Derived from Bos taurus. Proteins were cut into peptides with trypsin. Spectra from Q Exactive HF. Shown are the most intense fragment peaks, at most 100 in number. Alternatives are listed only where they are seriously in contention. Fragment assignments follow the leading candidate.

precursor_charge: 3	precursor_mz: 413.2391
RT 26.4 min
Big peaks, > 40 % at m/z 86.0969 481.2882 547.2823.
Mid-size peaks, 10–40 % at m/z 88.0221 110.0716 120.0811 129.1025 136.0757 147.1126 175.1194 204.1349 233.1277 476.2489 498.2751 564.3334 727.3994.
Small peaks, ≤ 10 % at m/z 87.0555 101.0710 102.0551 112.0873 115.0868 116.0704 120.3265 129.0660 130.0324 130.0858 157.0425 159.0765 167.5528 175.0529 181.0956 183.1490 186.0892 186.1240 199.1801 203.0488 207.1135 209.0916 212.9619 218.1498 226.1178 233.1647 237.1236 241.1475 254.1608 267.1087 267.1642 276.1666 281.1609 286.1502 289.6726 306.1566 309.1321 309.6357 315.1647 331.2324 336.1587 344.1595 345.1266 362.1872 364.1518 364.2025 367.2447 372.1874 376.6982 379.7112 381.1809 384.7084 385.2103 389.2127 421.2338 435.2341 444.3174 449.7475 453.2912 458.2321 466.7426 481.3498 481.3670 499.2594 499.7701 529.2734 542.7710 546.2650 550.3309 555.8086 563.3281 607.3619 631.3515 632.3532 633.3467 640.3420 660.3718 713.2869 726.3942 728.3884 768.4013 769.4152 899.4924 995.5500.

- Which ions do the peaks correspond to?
  86.0969 → immonium L/I
87.0555 → immonium N
101.0710 → immonium Q
112.0873 → immonium R-NH3
129.1025 → y1-H2O+
130.0858 → y1-NH3+
147.1126 → y1+
159.0765 → internal AS
175.1194 → b3-H2O++
186.0892 → internal GQ
186.1240 → y2-H2O+
204.1349 → y2+
241.1475 → b4++
254.1608 → b2+
281.1609 → b5-NH3++
289.6726 → b5++
315.1647 → y3-NH3+
367.2447 → b3+
372.1874 → y4-NH3+
389.2127 → y4+
453.2912 → a4+
458.2321 → y5-H2O+
476.2489 → y5+
481.2882 → b4+
529.2734 → y6-H2O+
547.2823 → y6+
660.3718 → y7+

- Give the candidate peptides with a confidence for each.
  RPLNPLASGQGK
Reliability: confident

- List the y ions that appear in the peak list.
  y1, y2, y4, y5, y6 and y7.

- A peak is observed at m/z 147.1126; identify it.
  The signal at m/z 147.1126 is annotated y1+: the last residue (K), charge 1+.